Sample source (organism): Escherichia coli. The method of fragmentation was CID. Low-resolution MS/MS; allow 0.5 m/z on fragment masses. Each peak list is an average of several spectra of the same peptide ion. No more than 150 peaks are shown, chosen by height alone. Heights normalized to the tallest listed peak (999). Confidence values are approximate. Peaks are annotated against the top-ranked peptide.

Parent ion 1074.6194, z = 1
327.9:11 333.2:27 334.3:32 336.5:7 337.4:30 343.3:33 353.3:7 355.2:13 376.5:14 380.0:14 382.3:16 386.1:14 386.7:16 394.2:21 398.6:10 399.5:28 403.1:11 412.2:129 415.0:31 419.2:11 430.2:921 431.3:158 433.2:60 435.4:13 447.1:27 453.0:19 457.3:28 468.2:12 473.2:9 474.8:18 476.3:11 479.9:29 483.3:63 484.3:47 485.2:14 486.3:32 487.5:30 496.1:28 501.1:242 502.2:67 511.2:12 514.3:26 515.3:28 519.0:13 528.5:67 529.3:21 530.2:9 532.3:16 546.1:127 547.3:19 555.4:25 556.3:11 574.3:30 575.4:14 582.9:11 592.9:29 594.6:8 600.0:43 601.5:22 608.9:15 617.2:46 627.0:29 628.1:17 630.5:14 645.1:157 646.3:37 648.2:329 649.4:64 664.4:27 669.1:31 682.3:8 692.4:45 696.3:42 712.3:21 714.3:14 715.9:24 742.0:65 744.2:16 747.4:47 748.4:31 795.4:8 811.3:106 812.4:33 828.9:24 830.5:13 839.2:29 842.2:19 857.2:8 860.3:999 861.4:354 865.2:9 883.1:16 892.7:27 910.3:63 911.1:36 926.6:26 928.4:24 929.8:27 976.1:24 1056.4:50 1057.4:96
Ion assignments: 412.2: y4-H2O, 430.2: y4, 431.3: y4 13C, 501.1: y5, 502.2: y5 13C, 546.1: a5, 645.1: b6, 648.2: y6, 811.3: b8-H2O, 812.4: b8-H2O 13C, 860.3: y8, 861.4: y8 13C, 1057.4: precursor-NH3
Best match: VDLVFAPSVK (0.99)
Modified residues: none | Elemental formula: C51H83N11O14 | Calculated monoisotopic mass: 1073.6121 Da | Matched intensity: 63% | Backbone bonds with an ion: 4 of 9 | Protein's organism: Escherichia coli